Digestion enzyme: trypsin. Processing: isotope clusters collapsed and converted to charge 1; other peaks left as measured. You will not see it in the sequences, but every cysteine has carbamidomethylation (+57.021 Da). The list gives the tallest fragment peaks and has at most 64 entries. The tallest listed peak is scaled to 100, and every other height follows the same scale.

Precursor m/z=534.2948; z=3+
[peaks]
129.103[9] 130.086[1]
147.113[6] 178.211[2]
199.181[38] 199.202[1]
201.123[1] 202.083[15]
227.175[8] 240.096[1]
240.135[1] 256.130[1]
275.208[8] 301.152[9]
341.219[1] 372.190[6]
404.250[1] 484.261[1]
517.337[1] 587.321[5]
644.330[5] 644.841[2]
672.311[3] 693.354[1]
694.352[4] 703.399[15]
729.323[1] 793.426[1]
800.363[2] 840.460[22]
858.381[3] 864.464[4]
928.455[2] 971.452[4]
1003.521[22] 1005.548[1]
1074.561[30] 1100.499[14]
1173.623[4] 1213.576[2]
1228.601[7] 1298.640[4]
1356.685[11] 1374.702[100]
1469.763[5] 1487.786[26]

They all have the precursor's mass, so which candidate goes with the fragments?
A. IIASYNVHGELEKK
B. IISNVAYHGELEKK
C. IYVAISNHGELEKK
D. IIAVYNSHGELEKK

IISNVAYHGELEKK, option B. Matching b and y ions: 9 for A, 13 for B, 7 for C and 9 for D.

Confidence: 99%
Assignments: 129.103 -> y1-H2O, 130.086 -> y1-NH3, 147.113 -> y1, 199.181 -> a2, 201.123 -> internal IS, 202.083 -> internal SN, 227.175 -> b2, 275.208 -> y2, 301.152 -> internal SNV, 372.190 -> internal SNVA, 404.250 -> y3, 517.337 -> y4, 587.321 -> y10++, 703.399 -> y6, 840.460 -> y7, 1003.521 -> y8, 1074.561 -> y9, 1173.623 -> y10, 1356.685 -> y12-H2O, 1374.702 -> y12, 1469.763 -> y13-H2O, 1487.786 -> y13